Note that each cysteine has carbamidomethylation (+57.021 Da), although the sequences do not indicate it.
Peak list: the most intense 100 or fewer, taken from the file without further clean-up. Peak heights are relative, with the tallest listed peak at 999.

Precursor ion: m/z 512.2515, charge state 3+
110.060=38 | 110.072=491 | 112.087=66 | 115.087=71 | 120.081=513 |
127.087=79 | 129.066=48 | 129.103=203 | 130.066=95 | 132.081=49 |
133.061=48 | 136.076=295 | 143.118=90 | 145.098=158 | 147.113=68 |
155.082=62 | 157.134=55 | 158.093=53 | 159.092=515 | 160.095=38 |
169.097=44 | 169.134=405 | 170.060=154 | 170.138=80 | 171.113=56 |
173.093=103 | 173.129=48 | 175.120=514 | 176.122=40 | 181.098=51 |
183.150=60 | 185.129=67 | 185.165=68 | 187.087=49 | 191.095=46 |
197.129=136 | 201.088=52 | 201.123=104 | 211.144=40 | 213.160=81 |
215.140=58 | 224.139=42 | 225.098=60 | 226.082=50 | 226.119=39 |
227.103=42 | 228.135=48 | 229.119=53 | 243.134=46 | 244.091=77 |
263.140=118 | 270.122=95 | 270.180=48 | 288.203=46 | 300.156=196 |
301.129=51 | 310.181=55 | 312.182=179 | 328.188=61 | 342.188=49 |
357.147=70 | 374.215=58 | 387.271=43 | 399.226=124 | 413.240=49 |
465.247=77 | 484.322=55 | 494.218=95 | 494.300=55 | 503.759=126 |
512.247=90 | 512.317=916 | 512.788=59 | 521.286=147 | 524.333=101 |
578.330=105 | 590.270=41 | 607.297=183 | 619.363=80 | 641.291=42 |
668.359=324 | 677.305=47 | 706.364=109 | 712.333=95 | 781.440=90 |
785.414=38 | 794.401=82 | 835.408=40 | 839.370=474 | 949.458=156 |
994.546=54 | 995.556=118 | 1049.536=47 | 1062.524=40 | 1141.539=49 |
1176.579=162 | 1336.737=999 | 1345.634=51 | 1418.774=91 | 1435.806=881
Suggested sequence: ATWGGLNEVLHSHN
Estimated probability: 99%
Chemical formula: C67H99N21O21; Theoretical neutral mass: 1533.7324 Da; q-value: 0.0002
Assigned peaks: y1 at 133.06, y2 at 270.12, y3 at 357.15, y4 at 494.22, y5 at 607.30, y6 at 706.36, y7 at 835.41, y8 at 949.46, y9 at 1062.52, y11 at 1176.58, b2 at 173.09, y5-NH3 at 590.27, y12-NH3 at 1345.63, b2-H2O at 155.08, a2 at 145.10, immonium H at 110.07, immonium W at 159.09, immonium W isotope at 160.10

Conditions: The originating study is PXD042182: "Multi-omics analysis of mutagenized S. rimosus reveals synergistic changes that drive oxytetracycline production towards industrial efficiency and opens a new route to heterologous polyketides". The sample was taken from Streptomyces rimosus subsp. rimosus. Conditions of this sample: material: cells. The digestion used trypsin. Data were collected on Q Exactive HF. Processing: isotope clusters collapsed and converted to charge 1; other peaks left as measured.